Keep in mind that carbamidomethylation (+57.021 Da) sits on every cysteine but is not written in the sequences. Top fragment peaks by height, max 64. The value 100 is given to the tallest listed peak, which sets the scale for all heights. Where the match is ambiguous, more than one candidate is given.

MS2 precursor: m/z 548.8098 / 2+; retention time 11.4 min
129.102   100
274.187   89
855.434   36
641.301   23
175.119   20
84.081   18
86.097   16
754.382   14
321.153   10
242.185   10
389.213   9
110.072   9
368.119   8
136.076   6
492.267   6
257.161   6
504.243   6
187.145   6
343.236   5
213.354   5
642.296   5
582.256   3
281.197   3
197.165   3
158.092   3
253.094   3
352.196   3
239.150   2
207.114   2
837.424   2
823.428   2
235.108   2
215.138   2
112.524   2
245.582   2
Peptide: LKTLHDDVR
Match confidence: firm, 99%
PTMs: none
Chemical formula: C47H81N15O15
Monoisotopic mass: 1095.6037 Da
Precursor error: +1.3 ppm
Protein: Uncharacterized protein (SAMN04488557_0741, A0A1I7MY55)
Neutral mass: 1095.605 Da
Residues the ladder does not order: none
Annotated peaks:
m/z 84.081: imm. K-NH3
m/z 86.097: imm. L/I
m/z 110.072: imm. H
m/z 158.092: y1-NH3
m/z 175.119: y1
m/z 187.145: internal TL-CO
m/z 215.138: internal TL
m/z 242.185: b2
m/z 253.094: internal HD
m/z 257.161: y2-NH3
m/z 274.187: y2
m/z 321.153: y5++
m/z 343.236: b3
m/z 352.196: internal TLH
m/z 368.119: internal HDD
m/z 389.213: y3
m/z 492.267: y8++
m/z 504.243: y4
m/z 641.301: y5
m/z 754.382: y6
m/z 823.428: b7
m/z 837.424: y7-H2O
m/z 855.434: y7

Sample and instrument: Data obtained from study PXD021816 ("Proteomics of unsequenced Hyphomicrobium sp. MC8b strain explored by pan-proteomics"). The biological source of the sample is Hyphomicrobium sp. MC8b. Experimental condition: strain: MC8b; material: cells; medium: mineral minimal medium; time: exponential phase; genome: PRJEB40967. Protease: trypsin. Acquisition was done on Q Exactive HF.